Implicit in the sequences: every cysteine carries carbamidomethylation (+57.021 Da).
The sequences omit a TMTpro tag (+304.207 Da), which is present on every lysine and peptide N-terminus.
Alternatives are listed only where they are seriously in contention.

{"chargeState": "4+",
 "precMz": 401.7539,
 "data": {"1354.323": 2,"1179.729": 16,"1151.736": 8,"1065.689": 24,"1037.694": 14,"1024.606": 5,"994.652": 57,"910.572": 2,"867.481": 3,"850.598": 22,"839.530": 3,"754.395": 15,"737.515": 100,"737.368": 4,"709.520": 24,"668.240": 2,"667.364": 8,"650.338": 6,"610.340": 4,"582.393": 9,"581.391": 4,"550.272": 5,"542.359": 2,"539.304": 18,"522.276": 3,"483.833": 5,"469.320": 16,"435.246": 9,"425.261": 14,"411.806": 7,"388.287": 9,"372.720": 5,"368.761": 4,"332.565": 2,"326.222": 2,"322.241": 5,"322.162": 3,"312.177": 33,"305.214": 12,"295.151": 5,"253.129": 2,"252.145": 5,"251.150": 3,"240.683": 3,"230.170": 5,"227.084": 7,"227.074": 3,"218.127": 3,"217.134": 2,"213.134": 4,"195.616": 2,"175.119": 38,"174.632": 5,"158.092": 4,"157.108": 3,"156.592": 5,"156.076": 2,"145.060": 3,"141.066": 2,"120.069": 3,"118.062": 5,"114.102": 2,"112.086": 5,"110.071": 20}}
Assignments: 175.12 y1 +R; 312.18 y2 +H; 156.59 y2++; 425.26 y3 +L; 213.13 y3++; 539.30 y4 +N; 610.34 y5 +A; 667.36 y6 +G; 754.40 y7 +S; 867.48 y8 +I; 737.52 b1 +K; 850.60 b2 +I; 469.32 b3++ +S; 994.65 b4 +G; 1065.69 b5 +A; 1179.73 b6 +N; 157.11 y1-H2O; 158.09 y1-NH3; 295.15 y2-NH3; 522.28 y4-NH3; 650.34 y6-NH3; 737.37 y7-NH3; 709.52 a1; 1037.69 a5; 1151.74 a6; 145.06 internal SG; 251.15 internal LH; 110.07 imm. H; 112.09 imm. R-NH3; 305.21 whole tag
Interpretation: KISGANLHR (99%)
Elemental formula: C58[13C]14H124N18[15N]4O18 | Mass error: +3.1 ppm | Neutral mass: 1602.986 Da | Order not fixed by the main ion series: none

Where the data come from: Proteolysis was carried out with trypsin. Note that the instrument was Orbitrap Exploris 480. These are deconvoluted peaks, so an ion of higher charge, the precursor included, can appear at its 1+ m/z.